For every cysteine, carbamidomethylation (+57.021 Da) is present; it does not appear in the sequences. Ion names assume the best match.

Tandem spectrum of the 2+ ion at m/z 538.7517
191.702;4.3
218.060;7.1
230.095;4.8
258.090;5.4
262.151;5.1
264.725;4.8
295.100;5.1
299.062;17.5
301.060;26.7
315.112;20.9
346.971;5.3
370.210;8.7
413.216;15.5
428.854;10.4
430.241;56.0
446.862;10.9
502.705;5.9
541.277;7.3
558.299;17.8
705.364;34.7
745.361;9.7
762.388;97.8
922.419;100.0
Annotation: 262.151 y2 +SR | 430.241 y4 +PA | 558.299 y5 +Q | 705.364 y6 +F | 762.388 y7 +G | 922.419 y8 +C | 315.112 b3 +GPC | 413.216 y4-NH3 | 541.277 y5-NH3 | 745.361 y7-NH3 | 218.060 internal-CG | 230.095 internal-PC-CO | 258.090 internal-PC
First choice: GPCGFQPASR
Probability: 0.99
Backbone bonds with an ion: 6 of 9
Measured neutral mass: 1075.489 Da

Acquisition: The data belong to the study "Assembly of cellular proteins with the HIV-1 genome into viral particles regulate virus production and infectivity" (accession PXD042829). Sample organism: Homo sapiens. Sample details: strain: Jurkat Flp-In T-REx; material: GFP-trap immunoprecipitate from cell lysate. Proteolysis was carried out with trypsin. Instrument = Q Exactive. Fragment peaks have been charge-reduced to 1+ wherever their charge could be determined.